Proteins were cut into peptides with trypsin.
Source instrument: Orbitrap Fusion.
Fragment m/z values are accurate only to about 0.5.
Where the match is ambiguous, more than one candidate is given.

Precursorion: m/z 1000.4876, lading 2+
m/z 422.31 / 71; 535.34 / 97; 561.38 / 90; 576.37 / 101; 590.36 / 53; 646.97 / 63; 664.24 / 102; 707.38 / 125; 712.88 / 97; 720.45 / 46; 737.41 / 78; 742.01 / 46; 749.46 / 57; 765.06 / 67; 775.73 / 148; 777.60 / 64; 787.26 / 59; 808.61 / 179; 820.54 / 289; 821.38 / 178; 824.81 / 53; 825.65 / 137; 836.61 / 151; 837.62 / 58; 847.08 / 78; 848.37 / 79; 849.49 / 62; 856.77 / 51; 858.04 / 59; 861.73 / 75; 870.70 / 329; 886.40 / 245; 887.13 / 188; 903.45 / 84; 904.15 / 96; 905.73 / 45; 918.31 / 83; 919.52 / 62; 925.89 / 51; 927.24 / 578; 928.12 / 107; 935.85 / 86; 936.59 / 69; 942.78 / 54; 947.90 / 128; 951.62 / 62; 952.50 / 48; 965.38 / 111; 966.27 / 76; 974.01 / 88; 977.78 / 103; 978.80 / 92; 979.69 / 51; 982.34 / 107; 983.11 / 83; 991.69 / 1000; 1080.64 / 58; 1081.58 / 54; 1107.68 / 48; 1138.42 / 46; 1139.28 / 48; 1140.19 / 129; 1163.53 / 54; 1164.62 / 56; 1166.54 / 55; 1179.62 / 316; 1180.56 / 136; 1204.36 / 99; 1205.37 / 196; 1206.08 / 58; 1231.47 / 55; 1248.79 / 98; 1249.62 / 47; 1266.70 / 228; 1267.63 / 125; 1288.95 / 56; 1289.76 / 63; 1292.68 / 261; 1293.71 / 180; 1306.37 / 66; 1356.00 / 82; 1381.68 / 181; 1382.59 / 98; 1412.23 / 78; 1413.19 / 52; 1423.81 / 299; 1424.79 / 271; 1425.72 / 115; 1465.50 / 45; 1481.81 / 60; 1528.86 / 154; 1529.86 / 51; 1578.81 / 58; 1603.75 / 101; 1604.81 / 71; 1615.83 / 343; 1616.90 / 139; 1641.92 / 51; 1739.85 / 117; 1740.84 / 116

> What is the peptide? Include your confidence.
EVGVSFDC[Carbamidomethyl]EEALEIFKK [very high]

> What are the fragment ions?
| m/z | ion |
|---|---|
| 422.31 | y3 |
| 535.34 | y4 |
| 664.24 | y5 |
| 765.06 | y12²⁺ |
| 777.60 | y6 |
| 808.61 | y13²⁺ |
| 858.04 | y14²⁺ |
| 886.40 | y15²⁺ |
| 927.24 | y16-H2O²⁺ or b16²⁺ |
| 977.78 | y8 |
| 991.69 | precursor-H2O²⁺ |
| 1266.70 | y10 |
| 1267.63 | y10 iso1 |
| 1381.68 | y11 |
| 1382.59 | y11 iso1 |
| 1465.50 | b13 |
| 1528.86 | y12 |
| 1529.86 | y12 iso1 |
| 1578.81 | b14 |
| 1615.83 | y13 |
| 1616.90 | y13 iso1 |

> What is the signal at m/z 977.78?
m/z 977.78 = y8; the last 8 residues (EALEIFKK), charge 1+.

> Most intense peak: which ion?
The signal at m/z 991.69 corresponds to precursor-H2O²⁺, namely the whole peptide after loss of water.

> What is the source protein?
Proline betaine:corrinoid methyltransferase (mtpB, P0DX09), residues 30 to 46 (other genes whose proteins hold it: 1).

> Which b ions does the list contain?
b13 and b14.